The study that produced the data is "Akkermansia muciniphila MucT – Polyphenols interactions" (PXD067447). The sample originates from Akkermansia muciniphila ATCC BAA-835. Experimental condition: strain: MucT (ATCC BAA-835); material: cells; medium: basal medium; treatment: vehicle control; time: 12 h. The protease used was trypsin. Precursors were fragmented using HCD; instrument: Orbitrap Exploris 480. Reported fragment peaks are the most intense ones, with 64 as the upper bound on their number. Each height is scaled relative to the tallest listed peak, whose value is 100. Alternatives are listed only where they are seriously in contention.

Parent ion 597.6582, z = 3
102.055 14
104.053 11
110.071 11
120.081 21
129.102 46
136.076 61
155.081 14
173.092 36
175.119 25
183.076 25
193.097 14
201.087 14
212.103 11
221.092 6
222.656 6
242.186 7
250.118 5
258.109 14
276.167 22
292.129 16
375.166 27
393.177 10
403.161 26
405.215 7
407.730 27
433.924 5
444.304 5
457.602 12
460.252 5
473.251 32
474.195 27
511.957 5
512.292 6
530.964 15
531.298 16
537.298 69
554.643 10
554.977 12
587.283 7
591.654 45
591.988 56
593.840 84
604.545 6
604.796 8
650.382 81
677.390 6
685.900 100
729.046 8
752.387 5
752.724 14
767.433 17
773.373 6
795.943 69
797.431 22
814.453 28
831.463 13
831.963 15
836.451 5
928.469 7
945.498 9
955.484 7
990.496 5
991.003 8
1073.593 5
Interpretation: EAGYALIKMPSGEIRR [0.99]
Mods: none
Chemical formula: C78H131N23O23S
Calculated monoisotopic mass: 1789.9509 Da
Precursor error: +1.0 ppm
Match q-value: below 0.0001
Protein match: Large ribosomal subunit protein uL2 (rplB, B2UMT7)
Position in protein: 168-183
Organism: Akkermansia muciniphila
Neutral mass: 1789.953 Da
Stretches of unproven order: P10-E13, I14-R15
Explained peaks:
102.055,a1
104.053,imm. M
136.076,imm. Y
173.092,a2
175.119,y1
183.076,b2-H2O
193.097,internal GY-CO
201.087,b2
221.092,internal GY
222.656,y3++
242.186,internal IK
258.109,b3
292.129,internal AGY
403.161,b4-H2O
405.215,internal GYAL
407.730,y7++
444.304,y3
473.251,y8++
474.195,b5-H2O
511.957,y13+++
512.292,y13+++ isotope
530.964,y14+++
531.298,y14+++ isotope
537.298,y9++
554.643,y15+++
554.977,y15+++ isotope
587.283,b6-H2O
591.654,parent-H2O+++
591.988,parent-NH3+++
593.840,y10++
650.382,y11++
677.390,y12-NH3++
685.900,y12++
767.433,y13++
795.943,y14++
797.431,y7-NH3
814.453,y7
831.463,y15++
831.963,y15++ isotope
928.469,y8-NH3
945.498,y8
1073.593,y9